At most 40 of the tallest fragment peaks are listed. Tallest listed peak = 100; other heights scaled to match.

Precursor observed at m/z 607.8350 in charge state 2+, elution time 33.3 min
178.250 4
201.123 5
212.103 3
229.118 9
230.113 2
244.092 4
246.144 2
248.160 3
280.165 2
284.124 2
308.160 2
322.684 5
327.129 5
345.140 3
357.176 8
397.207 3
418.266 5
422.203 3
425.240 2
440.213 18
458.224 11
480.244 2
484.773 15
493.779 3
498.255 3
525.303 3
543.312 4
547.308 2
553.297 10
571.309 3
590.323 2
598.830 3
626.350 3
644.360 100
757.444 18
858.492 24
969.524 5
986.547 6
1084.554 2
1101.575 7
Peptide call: LDQTIPEGLTK (99%)
Formula: C53H91N13O19
Calculated mass: 1213.6554 Da
Mass error: +0.0 ppm
Cleavages seen: 8 of 10
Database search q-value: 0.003
Precursor neutral mass: 1213.655 Da
Order not fixed by the main ion series: G8-L9, T10-K11
Fragment matches:
178.250 4 ?
201.123 5 a2
212.103 3 int(QT-H2O)
229.118 9 b2
230.113 2 int(QT)
244.092 4 int(DQ)
246.144 2 ?
248.160 3 y2
280.165 2 ?
284.124 2 int(PEG)
308.160 2 ?
322.684 5 y6++
327.129 5 int(DQT-H2O)
345.140 3 int(DQT)
357.176 8 b3
397.207 3 int(IPEG)
418.266 5 y4
422.203 3 ?
425.240 2 ?
440.213 18 b4-H2O
458.224 11 b4
480.244 2 ?
484.773 15 y9-H2O++
493.779 3 y9++
498.255 3 int(PEGLT)
525.303 3 ?
543.312 4 a5
547.308 2 y5
553.297 10 b5-H2O
571.309 3 b5
590.323 2 ?
598.830 3 p-H2O++
626.350 3 y6-H2O
644.360 100 y6
757.444 18 y7
858.492 24 y8
969.524 5 y9-NH3
986.547 6 y9
1084.554 2 y10-NH3
1101.575 7 y10

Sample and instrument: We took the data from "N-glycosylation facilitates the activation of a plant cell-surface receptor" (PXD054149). The sample is from Arabidopsis thaliana. The sample: material: seedlings, MIK2-HA gel band; genotype: 35S::MIK2-HA overexpression; time: 2 weeks; medium: 1/2 MS plates; extract: anti-HA immunoprecipitation, in-gel trypsin digest. The protein sample was treated with trypsin for digestion. The peptide ions were fragmented by HCD; the mass spectrometer was Orbitrap Fusion Lumos.